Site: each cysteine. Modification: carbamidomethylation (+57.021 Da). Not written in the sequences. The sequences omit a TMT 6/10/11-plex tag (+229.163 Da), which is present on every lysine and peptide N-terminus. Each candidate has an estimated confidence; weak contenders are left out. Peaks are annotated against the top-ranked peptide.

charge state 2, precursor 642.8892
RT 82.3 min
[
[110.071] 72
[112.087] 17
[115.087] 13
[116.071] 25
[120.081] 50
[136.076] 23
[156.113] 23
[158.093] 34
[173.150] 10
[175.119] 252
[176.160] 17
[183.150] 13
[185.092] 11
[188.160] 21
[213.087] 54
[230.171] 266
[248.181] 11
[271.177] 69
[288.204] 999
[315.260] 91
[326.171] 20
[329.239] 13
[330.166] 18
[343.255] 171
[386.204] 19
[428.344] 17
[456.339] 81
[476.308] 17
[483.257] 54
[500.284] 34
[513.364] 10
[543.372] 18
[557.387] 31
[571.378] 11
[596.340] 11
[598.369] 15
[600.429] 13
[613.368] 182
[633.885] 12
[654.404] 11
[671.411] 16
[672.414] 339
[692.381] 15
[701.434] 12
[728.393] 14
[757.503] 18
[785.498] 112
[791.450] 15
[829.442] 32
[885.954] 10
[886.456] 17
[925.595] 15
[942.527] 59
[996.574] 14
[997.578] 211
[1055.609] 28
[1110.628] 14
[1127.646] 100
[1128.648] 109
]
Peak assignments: 175.119 [y1 +R]; 288.204 [y2 +I]; 500.284 [y4 +PD]; 613.368 [y5 +L]; 728.393 [y6 +D]; 829.442 [y7 +T]; 942.527 [y8 +L]; 343.255 [b1 +L]; 456.339 [b2 +L]; 557.387 [b3 +T]; 672.414 [b4 +D]; 785.498 [b5 +L]; 997.578 [b7 +PD]; 158.093 [y1-NH3]; 271.177 [y2-NH3]; 386.204 [y3-NH3]; 483.257 [y4-NH3]; 596.340 [y5-NH3]; 654.404 [b4-H2O]; 315.260 [a1]; 428.344 [a2]; 757.503 [a5]; 633.885 [precursor-H2O 2+]; 185.092 [int. PD-CO]; 213.087 [int. PD]; 326.171 [int. DLP]; 330.166 [int. LTD]; 112.087 [Imm-R-NH3]; 230.171 [cleaved tag]
Possible peptides: {"LLTDLPDIR": 0.99}
Elemental formula: C55[13C]4H102N13[15N]O17 | Monoisotopic mass: 1283.7652 Da | Error: -1.0 ppm | Matched intensity: 81% | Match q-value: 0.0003

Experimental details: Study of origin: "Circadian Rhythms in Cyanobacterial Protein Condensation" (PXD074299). Origin (species): Synechococcus elongatus PCC 7942 = FACHB-805. The study asks how the circadian clock controls glycogen metabolism in the cyanobacterium Synechococcus elongatus PCC 7942, focusing on rhythmic condensation of glycogen synthase GlgA. Cells collected at dawn and dusk were separated into insoluble pellet and soluble supernatant fractions, and their proteomes were compared by TMT-labelled quantitative proteomics. Conditions of this sample: strain: PCC 7942; time: dawn; extract: insoluble pellet fraction. The digestion used trypsin. Fragment spectra were generated by HCD and measured on Orbitrap Fusion Lumos.